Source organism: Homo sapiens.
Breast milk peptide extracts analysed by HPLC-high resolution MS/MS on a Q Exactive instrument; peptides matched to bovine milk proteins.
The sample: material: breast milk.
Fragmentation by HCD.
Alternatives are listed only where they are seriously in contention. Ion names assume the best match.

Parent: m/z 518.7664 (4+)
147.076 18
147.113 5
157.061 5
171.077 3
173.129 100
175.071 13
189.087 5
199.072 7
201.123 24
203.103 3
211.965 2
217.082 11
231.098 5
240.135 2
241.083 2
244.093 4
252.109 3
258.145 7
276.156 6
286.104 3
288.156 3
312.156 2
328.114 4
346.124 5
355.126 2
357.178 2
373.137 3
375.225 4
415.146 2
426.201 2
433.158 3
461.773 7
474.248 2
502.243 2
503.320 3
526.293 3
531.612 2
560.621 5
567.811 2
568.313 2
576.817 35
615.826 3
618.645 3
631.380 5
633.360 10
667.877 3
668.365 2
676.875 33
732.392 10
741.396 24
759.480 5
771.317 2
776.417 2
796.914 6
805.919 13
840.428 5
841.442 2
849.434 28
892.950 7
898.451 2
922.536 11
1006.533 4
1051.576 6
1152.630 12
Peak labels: [(147.11, "y1"), (276.16, "y2"), (375.23, "y3"), (503.32, "y4"), (631.38, "y5"), (759.48, "y6"), (922.54, "y7"), (461.77, "y7^2"), (1051.58, "y8"), (526.29, "y8^2"), (1152.63, "y9"), (576.82, "y9^2"), (633.36, "y10^2"), (676.88, "y11^2"), (741.40, "y12^2"), (805.92, "y13^2"), (849.43, "y14^2"), (892.95, "y15^2"), (201.12, "b2"), (288.16, "b3"), (258.15, "y2-H2O"), (567.81, "y9-H2O^2"), (668.37, "y11-NH3^2"), (732.39, "y12-H2O^2"), (796.91, "y13-H2O^2"), (840.43, "y14-H2O^2"), (357.18, "b4-H2O"), (173.13, "a2"), (147.08, "int(SS-CO)"), (157.06, "int(SS-H2O)"), (175.07, "int(SS)"), (189.09, "int(SE-CO)"), (199.07, "int(SE-H2O)"), (203.10, "int(TE-CO)"), (217.08, "int(SE)"), (231.10, "int(TE)"), (328.11, "int(SEE-H2O)"), (346.12, "int(SEE)"), (433.16, "int(SSEE)"), (568.31, "y9-H2O^2 iso1")]
Leading candidate: SLSSSEESITEYKQKVEK (0.99)
Modifications: none
Formula: C88H146N22O35
Monoisotopic mass: 2071.0321 Da
Mass error: +2.1 ppm
Share of listed intensity explained: 88%
Bonds covered: 16 of 17
Species: Homo sapiens
Stretches of unproven order: S1-L2